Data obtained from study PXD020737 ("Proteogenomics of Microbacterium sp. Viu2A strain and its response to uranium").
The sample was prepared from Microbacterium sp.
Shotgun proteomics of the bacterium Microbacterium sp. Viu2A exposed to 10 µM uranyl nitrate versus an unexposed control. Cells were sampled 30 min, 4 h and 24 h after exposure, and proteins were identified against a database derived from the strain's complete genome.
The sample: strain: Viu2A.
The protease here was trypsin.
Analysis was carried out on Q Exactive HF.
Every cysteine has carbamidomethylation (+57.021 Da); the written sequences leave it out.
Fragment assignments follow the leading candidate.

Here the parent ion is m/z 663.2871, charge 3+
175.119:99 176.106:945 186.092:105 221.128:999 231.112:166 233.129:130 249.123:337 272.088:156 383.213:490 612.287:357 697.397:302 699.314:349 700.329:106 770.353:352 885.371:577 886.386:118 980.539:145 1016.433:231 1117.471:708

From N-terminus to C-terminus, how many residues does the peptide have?
19 residues.

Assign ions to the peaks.
y_1+ +R: 175.119
y_3+ +HA: 383.213
y_6+ +GGD: 612.287
y_7+ +S: 699.314
y_8+ +A: 770.353
y_9+ +D: 885.371
y_10+ +M: 1016.433
y_11+ +T: 1117.471
b_2+ +FT: 249.123
b_2-H2O+: 231.112
a_2+: 221.128

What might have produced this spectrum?
FTFSSDSVTMDASGGDHAR
Match probability: 99%

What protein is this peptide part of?
Beta sliding clamp (MLI01_01620, A0A4Y4B4R4, Microbacterium maritypicum), residues 283 to 301; it is shared, with other genes numbering 1.

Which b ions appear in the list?
b2.

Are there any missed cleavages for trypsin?
Zero missed sites.